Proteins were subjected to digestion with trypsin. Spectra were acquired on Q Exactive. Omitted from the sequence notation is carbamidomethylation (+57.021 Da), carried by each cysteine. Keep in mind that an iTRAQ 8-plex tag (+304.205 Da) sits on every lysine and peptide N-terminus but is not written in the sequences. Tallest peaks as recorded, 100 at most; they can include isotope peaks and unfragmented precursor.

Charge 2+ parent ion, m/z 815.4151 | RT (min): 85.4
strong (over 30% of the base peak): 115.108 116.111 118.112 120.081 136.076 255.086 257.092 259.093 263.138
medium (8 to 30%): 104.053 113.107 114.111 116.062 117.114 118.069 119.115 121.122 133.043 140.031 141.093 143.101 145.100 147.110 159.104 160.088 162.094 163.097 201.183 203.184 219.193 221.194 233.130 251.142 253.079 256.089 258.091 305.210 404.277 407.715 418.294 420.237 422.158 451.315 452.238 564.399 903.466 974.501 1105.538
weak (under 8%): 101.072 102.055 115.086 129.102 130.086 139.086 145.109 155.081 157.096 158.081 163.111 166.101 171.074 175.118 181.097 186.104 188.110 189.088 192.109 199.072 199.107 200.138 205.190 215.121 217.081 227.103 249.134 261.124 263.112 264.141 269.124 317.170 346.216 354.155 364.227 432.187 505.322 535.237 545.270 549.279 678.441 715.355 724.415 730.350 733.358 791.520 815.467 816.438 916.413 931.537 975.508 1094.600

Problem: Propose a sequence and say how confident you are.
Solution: DEPSVAAMVYPF - strong

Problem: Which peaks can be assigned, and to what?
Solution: imm E = 102.055, imm M = 104.053, reporter ion = 113.107, reporter ion = 114.111, reporter ion = 115.108, reporter ion = 116.111, reporter ion = 117.114, reporter ion = 118.112, reporter ion = 119.115, reporter ion = 121.122, imm Y = 136.076, y2 = 263.138, y2 isotope = 264.141, tag ion = 305.210, b1 = 420.237, b2 = 549.279, b4-H2O = 715.355, b4 = 733.358, b6 = 903.466, b7 = 974.501, b7 isotope = 975.508, b8 = 1105.538

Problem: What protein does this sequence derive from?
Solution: ATP-citrate synthase (ACLY, P53396), residues 522 to 533.

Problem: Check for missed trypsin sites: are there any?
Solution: Missed sites: 0.

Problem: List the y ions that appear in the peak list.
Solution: y2.

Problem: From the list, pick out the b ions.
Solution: b1, b2, b4, b6, b7 and b8.